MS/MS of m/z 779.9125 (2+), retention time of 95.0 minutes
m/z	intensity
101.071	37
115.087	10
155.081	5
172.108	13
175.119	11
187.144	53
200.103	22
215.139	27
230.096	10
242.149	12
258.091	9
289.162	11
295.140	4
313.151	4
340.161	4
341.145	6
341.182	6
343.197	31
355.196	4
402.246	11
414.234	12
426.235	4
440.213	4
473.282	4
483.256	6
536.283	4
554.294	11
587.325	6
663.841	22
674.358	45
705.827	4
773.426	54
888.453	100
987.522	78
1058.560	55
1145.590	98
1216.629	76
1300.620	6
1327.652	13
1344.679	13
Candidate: TLQSAAVDVSNALNR
Match confidence: fair
Alternatives: TLQASAVDVSNALNR, speculative
Two adjacent residues could be the other way round.
Precursor neutral mass: 1557.810 Da
Assigned peaks (first sequence): 888.453 y8; 987.522 y9; 1216.629 y12; 1058.560 y10; 773.426 y7; 187.144 a2; 674.358 y6; 101.071 immonium Q; 343.197 b3; 215.139 b2; 663.841 y13-H2O²⁺; 1344.679 y13; 1327.652 y13-NH3; 242.149 int LQ; 402.246 y3; 289.162 y2; 175.119 y1; 554.294 b6-H2O; 587.325 y5; 483.256 b5-H2O; 473.282 y4

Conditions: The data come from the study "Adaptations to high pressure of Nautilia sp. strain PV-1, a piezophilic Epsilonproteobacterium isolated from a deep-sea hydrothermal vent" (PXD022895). organism=Nautilia sp. PV-1. Conditions of this sample: strain: PV-1; material: cells; genome: NZ_CP026530. The proteins underwent trypsin digestion. The mass spectrometer used for acquisition was Q Exactive HF.